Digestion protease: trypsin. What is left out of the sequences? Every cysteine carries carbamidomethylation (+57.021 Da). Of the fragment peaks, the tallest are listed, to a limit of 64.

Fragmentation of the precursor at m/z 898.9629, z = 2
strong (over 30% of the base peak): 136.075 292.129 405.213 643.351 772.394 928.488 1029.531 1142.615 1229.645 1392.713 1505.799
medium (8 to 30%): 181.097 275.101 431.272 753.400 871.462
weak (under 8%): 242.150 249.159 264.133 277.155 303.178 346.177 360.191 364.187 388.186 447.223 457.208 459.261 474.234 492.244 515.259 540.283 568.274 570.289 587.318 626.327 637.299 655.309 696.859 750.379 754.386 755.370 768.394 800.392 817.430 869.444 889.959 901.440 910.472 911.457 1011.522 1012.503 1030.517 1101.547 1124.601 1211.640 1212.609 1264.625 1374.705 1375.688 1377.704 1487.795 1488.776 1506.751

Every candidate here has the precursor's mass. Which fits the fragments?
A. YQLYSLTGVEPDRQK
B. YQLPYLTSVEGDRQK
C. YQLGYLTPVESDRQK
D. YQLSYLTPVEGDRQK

(A)

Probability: 99%
Marked peaks:
136.075,Imm-Y
242.150,internal QL
249.159,internal LY-CO
264.133,a2
275.101,b2-NH3
277.155,internal LY
292.129,b2
346.177,internal LYS-H2O
364.187,internal LYS
388.186,b3-NH3
405.213,b3
431.272,y3
492.244,internal QLYS
540.283,a4
568.274,b4
626.327,y5-NH3
637.299,b5-H2O
643.351,y5
655.309,b5
696.859,y12++
750.379,b6-H2O
753.400,y13++
754.386,y6-H2O
755.370,y6-NH3
768.394,b6
772.394,y6
817.430,y14++
869.444,b7
871.462,y7
889.959,precursor-H2O++
910.472,y8-H2O
911.457,y8-NH3
928.488,y8
1011.522,y9-H2O
1012.503,y9-NH3
1029.531,y9
1124.601,y10-H2O
1142.615,y10
1211.640,y11-H2O
1229.645,y11
1374.705,y12-H2O
1375.688,y12-NH3
1392.713,y12
1487.795,y13-H2O
1488.776,y13-NH3
1505.799,y13